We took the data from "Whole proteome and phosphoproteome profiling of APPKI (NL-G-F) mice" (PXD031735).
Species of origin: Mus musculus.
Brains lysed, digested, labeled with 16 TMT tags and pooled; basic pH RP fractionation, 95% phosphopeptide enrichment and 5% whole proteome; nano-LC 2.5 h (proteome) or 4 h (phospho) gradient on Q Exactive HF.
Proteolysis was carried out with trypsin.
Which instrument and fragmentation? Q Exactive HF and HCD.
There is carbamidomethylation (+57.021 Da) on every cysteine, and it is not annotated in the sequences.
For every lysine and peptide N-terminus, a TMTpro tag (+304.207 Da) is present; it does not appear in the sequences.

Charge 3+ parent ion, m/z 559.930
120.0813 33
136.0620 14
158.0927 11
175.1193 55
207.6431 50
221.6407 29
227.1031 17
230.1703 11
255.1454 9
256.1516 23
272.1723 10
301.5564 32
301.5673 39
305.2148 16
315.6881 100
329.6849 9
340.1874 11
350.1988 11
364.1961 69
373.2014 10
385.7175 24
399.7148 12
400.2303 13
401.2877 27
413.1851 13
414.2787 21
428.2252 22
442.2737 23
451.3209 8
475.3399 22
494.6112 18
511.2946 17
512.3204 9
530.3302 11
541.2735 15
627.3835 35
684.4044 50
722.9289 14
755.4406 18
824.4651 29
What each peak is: 175.1193: y1 +R | 401.2877: y3 +LL | 530.3302: y4 +E | 627.3835: y5 +P | 684.4044: y6 +G | 755.4406: y7 +A | 442.2737: b1 +H | 221.6407: b1++ | 158.0927: y1-NH3 | 512.3204: y4-H2O | 824.4651: y8-H3PO4 | 511.2946: b2-H3PO4 | 256.1516: b2-H3PO4++ | 329.6849: b3-H3PO4++ | 413.1851: b4-H3PO4++ | 414.2787: a1 | 227.1031: int PE | 340.1874: int PEL | 120.0813: imm. F | 305.2148: tag ion
Possible peptides: {"HS[Phospho]FS[Phospho]AGPELLR": "99%"}
Formula: C62[13C]7H111N17[15N]2O25P2 | Monoisotopic mass: 1676.7649 Da | Explained intensity: 48% | Backbone bonds with an ion: 7 of 10 | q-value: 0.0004 | Taxon: Mus musculus | Observed mass: 1676.768 Da | Stretches of unproven order: S2-S4